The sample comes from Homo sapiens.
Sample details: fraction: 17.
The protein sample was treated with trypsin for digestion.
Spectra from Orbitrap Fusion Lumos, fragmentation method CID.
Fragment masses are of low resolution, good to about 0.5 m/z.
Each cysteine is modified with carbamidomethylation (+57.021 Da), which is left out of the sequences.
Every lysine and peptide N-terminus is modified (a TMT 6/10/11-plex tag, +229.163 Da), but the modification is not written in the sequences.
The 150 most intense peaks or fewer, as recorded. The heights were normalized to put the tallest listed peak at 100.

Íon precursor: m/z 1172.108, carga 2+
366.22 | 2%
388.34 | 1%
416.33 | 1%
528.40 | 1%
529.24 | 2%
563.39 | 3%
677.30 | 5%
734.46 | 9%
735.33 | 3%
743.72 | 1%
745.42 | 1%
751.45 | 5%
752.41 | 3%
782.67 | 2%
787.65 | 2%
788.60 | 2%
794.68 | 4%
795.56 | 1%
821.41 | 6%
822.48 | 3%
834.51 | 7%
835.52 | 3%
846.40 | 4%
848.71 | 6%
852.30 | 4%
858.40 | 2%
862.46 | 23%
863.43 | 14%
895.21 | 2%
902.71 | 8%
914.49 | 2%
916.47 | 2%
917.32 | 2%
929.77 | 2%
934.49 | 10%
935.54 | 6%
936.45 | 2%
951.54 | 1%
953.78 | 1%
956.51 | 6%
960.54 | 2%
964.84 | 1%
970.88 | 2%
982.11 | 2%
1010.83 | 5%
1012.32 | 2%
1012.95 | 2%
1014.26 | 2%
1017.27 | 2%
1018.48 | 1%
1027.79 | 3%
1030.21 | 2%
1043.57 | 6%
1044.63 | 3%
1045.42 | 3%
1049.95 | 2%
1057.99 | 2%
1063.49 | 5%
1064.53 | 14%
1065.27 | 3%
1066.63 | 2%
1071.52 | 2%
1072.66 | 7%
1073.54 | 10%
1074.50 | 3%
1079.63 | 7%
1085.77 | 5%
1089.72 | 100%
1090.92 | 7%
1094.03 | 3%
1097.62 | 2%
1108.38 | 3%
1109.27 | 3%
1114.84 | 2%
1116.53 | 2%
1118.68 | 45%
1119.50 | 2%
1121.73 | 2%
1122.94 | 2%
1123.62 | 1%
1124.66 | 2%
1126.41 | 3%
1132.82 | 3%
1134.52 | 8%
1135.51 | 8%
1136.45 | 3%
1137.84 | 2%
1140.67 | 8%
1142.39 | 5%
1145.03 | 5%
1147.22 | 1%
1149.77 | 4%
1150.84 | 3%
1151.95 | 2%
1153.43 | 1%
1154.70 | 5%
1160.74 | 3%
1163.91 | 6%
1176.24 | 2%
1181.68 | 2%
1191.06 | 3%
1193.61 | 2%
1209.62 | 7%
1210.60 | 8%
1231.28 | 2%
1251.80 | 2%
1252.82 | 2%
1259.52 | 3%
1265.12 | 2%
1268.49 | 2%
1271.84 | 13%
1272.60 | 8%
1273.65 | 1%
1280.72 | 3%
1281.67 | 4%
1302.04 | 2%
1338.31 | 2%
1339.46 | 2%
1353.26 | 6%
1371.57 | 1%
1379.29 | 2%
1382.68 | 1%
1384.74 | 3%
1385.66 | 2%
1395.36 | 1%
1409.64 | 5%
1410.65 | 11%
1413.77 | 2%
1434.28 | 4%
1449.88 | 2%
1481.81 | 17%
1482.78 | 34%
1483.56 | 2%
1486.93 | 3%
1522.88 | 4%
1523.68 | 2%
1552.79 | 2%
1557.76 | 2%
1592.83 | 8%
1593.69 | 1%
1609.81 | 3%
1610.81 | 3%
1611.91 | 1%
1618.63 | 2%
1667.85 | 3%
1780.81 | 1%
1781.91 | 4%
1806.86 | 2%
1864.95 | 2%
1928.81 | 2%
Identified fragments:
ion	m/z
y7	821.41
y8	934.49
y9	1063.49
y10	1134.52
y11	1271.84
y12	1384.74
y13	1481.81
b2	563.39
b3	677.30
b5	862.46
b7	1072.66
b8	1209.62
b9	1280.72
b11	1522.88
y10-H2O	1116.53
a5	834.51
a8	1181.68
y6 or b4	734.46
b12-NH3 or y14-NH3	1592.83
y7+i	822.48
b5+i	863.43
y8+i	935.54
y12+i	1385.66
b11+i	1523.68
Plausible peptides:
- WFNGQPIHAELSPVTDFR [0.99]
Mods: only the fixed ones; Chemical formula: C106[13C]4H160N27[15N]O29; Backbone bonds with an ion: 9 of 17; Taxon: Homo sapiens